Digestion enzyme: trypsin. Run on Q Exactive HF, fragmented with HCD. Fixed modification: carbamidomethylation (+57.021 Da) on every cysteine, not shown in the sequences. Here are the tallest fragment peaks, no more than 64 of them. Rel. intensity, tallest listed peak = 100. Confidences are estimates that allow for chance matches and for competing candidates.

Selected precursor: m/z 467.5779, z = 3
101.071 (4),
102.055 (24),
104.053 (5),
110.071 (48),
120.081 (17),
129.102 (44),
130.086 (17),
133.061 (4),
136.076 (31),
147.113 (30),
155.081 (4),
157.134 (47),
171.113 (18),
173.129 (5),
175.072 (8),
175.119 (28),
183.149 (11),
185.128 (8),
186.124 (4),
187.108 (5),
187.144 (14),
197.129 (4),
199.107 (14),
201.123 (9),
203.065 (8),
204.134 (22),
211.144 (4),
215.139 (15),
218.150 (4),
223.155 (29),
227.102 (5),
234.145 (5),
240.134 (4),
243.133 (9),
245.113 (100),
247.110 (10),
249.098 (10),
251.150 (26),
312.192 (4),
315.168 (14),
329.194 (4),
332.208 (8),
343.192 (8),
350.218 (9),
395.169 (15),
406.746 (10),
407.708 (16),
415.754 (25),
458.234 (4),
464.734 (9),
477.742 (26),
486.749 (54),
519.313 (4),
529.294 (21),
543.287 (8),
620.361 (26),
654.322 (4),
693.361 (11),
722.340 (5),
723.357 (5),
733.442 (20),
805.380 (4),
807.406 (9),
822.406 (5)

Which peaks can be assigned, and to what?
102.055 is imm E, 110.071 is imm H, 223.155 is a(2), 227.102 is y(2)-H2O, 245.113 is y(2), 251.150 is b(2), 332.208 is b(3)-H2O, 343.192 is b(6)²⁺, 350.218 is b(3), 407.708 is b(7)²⁺, 458.234 is b(8)²⁺, 477.742 is b(9)-H2O²⁺, 486.749 is b(9)²⁺, 543.287 is b(10)²⁺

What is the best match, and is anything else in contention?
HIVPTHETGIAPE
Est. probability: 99%
Also possible: none close

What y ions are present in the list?
y2.

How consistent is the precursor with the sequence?
Calculation gives m/z 467.5771, hence an error of +1.6 ppm.

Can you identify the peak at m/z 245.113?
m/z 245.113 is due to y(2), that is, the last 2 residues (PE), charge 1+.

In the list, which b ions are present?
b2, b3, b6, b7, b8, b9 and b10.